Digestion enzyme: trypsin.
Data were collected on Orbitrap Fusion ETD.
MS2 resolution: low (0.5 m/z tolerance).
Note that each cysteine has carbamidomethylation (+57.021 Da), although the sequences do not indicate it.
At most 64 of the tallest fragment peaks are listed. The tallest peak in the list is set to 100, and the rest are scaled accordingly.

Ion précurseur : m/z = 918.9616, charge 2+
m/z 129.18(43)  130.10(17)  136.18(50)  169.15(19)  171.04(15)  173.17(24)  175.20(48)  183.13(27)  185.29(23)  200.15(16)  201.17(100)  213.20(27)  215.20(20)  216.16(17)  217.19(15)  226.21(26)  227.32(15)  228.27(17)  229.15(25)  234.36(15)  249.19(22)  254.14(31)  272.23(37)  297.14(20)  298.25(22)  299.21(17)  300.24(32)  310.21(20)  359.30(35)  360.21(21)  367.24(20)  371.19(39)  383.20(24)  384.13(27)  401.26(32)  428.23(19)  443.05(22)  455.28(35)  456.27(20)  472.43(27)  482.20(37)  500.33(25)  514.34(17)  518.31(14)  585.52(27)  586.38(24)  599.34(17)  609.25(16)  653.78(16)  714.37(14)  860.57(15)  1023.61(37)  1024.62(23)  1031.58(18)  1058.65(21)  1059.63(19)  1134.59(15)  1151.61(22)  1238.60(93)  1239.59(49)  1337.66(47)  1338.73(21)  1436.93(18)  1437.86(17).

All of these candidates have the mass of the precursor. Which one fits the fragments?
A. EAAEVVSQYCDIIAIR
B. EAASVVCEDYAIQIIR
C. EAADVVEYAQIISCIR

Final answer: A, EAAEVVSQYCDIIAIR. Looking at matched b and y ions, we get 15 for A, 6 for B and 5 for C.

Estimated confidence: very strong, 99%
Labelled peaks: 136.18 [imm. Y]; 173.17 [a2]; 175.20 [y1]; 183.13 [b2-H2O]; 201.17 [b2]; 254.14 [b3-H2O]; 272.23 [b3]; 359.30 [y3]; 383.20 [b4-H2O]; 401.26 [b4]; 472.43 [y4]; 500.33 [b5]; 585.52 [y5]; 599.34 [b6]; 860.57 [y7]; 1023.61 [y8]; 1024.62 [y8 iso1]; 1134.59 [y9-NH3]; 1151.61 [y9]; 1238.60 [y10]; 1239.59 [y10 iso1]; 1337.66 [y11]; 1338.73 [y11 iso1]; 1436.93 [y12]; 1437.86 [y12 iso1]